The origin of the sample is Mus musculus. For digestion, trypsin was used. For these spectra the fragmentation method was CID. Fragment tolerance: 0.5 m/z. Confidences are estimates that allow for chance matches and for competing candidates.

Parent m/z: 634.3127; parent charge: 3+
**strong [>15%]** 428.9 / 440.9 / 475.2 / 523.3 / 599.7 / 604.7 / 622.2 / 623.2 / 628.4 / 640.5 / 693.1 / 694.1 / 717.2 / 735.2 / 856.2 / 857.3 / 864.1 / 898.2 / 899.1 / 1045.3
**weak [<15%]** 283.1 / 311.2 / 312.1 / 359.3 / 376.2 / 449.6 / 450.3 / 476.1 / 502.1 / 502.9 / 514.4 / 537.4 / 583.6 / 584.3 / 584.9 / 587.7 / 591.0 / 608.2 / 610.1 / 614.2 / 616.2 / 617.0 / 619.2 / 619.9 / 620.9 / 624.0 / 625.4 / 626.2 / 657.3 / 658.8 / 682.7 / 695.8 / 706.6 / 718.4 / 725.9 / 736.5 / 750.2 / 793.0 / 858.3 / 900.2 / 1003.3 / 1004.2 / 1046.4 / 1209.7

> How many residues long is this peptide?
It contains 13 residues.

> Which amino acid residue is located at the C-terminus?
The residue is arginine (R).

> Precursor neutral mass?
1899.916 Da = 3 × (m/z − 1.00728).

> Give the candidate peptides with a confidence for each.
{"[TMT6plex]-YGSPTYFYAFYHR": "very strong, 99%"}

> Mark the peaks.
{"312.1": "y2", "475.2": "y3", "622.2": "y4", "693.1": "y5", "856.2": "y6", "428.9": "y6^2", "1003.3": "y7", "502.1": "y7^2", "583.6": "y8^2", "682.7": "y10^2", "735.2": "b5", "898.2": "b6", "1045.3": "b7", "523.3": "b7^2", "604.7": "b8^2", "640.5": "b9^2", "864.1": "b12^2", "616.2": "b4-18", "440.9": "b6-18^2", "717.2": "b5-18 or y11-18^2", "628.4": "precursor-18^3", "476.1": "y3 isotope", "623.2": "y4 isotope", "694.1": "y5 isotope", "857.3": "y6 isotope", "899.1": "b6 isotope", "1004.2": "y7 isotope", "1046.4": "b7 isotope"}

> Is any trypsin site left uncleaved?
No site was missed.

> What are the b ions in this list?
b5, b6, b7, b8, b9 and b12.

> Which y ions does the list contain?
y2, y3, y4, y5, y6, y7, y8 and y10.